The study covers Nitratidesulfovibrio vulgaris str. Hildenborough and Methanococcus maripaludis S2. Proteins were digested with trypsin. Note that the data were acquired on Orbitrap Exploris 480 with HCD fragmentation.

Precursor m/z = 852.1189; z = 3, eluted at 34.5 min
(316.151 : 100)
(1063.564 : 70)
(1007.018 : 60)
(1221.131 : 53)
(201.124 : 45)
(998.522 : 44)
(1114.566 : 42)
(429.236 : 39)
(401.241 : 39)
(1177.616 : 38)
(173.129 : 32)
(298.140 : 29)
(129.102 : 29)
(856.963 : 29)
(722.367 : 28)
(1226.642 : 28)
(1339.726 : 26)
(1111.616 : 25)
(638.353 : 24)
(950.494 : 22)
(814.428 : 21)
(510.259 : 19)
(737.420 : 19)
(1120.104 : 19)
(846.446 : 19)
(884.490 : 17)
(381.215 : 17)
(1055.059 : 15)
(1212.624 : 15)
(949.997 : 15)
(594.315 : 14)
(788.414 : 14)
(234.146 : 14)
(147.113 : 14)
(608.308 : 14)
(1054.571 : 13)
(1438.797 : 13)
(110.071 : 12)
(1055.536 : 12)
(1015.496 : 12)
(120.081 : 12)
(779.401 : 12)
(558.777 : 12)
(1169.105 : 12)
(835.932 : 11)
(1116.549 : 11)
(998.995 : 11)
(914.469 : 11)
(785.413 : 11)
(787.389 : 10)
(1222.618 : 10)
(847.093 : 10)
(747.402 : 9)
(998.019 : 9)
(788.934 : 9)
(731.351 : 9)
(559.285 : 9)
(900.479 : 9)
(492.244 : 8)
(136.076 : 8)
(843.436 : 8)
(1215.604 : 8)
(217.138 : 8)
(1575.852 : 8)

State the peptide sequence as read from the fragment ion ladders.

Taking the precursor at m/z 852.1189 with its charge of 3+, we get a neutral mass of 2553.335 Da.

Stepping through the y ions from the C-terminus, beginning from water plus a proton (19.018):
y1 147.113: +128.095 = K
y2 234.146: +87.033 = S
y3 381.215: +147.069 = F
y4 510.259: +129.044 = E
y5 638.353: +128.094 = K
y6 737.420: +99.067 = V
y7 884.490: +147.070 = F
y8 998.522: +114.032 = N
y9 1111.616: +113.094 = L/I
y10 1226.642: +115.026 = D
y11 1339.726: +113.084 = L/I
y12 1438.797: +99.071 = V
y13 1575.852: +137.055 = H
How far from the last y ion to MH+? 978.49 = an open gap

Here is the b series, read from the N-terminus and starting from a proton (1.007):
b2 201.124: +200.117 = a gap (could be L/I + S, or T + V, in either order)
b3 316.151: +115.027 = D
b4 429.236: +113.085 = L/I
b(n) 1116.549: +687.313 = an open gap
b(n) 1215.604: +99.055 = V

The complement of y 1575.852 lies 550.26 from b 429.236: an open gap

Reading, N- to C-terminus: [200.117 Da]DL[550.26 Da]HVLDLNFVKEFSK (unresolved stretches are given as masses). L stands for leucine or isoleucine, which have the same mass.

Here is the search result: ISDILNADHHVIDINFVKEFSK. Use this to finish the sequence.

200.117 = IS (calculated 200.116)
550.26 = LNADH (calculated 550.250)
Its calculated mass is 2553.323 Da, and the precursor gives 2553.335.

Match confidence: very high
Assignments:
mz,ion
316.15,b3
1063.56,y18++
1007.02,y17++
1221.13,y21++
201.12,b2
998.52,y8
429.24,b4
401.24,a4
1177.62,y20++
173.13,a2
298.14,b3-H2O
129.10,y1-H2O
856.96,y14++
722.37,b13++
1226.64,y10
1339.73,y11
1111.62,y9
638.35,y5
950.49,b17-NH3++
814.43,y21+++
510.26,y4
737.42,y6
1120.10,y19++
846.45,prec-NH3+++
884.49,y7
381.22,y3
1212.62,y21-NH3++
950.00,y16++
234.15,y2
147.11,y1
608.31,b11++
1438.80,y12
110.07,immonium H
120.08,immonium F
558.78,b10++
1169.11,y20-NH3++
835.93,b15++
1116.55,b10
914.47,y15++
785.41,y20+++
998.02,y17-H2O++
492.24,y4-H2O
1215.60,b11
1575.85,y13